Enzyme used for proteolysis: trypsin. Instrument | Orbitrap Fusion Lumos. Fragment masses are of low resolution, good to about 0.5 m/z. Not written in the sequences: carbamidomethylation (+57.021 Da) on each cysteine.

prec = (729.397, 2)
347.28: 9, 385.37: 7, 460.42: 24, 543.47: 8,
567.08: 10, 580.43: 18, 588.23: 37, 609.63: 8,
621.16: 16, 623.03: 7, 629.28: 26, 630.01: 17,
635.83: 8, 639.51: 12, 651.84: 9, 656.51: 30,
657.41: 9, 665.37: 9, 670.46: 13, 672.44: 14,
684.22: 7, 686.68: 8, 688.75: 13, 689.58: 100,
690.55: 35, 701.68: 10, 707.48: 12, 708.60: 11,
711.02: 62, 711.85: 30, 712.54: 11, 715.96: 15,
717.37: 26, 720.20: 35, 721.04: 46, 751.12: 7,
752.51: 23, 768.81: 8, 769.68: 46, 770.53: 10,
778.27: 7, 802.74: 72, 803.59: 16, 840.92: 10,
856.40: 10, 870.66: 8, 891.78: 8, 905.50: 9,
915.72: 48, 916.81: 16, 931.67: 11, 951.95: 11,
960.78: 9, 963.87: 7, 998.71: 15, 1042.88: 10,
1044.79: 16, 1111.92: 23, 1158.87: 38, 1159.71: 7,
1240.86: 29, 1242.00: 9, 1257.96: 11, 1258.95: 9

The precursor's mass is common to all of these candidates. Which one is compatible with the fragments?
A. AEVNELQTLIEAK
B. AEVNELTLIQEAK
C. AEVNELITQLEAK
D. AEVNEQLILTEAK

C, which is AEVNELITQLEAK. How many b and y ions match? 13 for A, 14 for B, 17 for C and 9 for D.

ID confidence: confident, 99%
Labelled peaks:
- y3, 347.28
- y4, 460.42
- b5, 543.47
- b6-NH3, 639.51
- b6, 656.51
- b6 13C, 657.41
- y6, 689.58
- y6 13C, 690.55
- precursor-H2O++, 720.20
- b7-NH3, 752.51
- b7, 769.68
- b7 13C, 770.53
- y7, 802.74
- y7 13C, 803.59
- b8, 870.66
- y8, 915.72
- y8 13C, 916.81
- b9, 998.71
- y9, 1044.79
- b10, 1111.92
- y10, 1158.87
- y10 13C, 1159.71
- b11, 1240.86
- b11 13C, 1242.00
- y11, 1257.96
- y11 13C, 1258.95